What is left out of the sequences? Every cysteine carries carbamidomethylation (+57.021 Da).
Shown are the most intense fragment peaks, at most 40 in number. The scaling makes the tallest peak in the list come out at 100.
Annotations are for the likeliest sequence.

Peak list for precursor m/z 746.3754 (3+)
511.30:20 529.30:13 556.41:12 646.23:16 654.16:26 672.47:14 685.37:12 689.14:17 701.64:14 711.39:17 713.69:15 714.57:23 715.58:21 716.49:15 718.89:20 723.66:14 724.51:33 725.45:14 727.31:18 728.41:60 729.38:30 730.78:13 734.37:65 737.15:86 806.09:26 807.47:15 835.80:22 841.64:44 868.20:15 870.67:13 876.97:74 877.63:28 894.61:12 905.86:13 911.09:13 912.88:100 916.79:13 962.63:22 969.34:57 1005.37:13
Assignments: none made
First choice: unknown
Neutral mass: 2236.104 Da

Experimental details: Conditions of this sample: organism: Homo sapiens; material: ancient dental calculus; protein fraction: insoluble (GuHCl). The protease here was trypsin. Fragment tolerance: 0.5 m/z.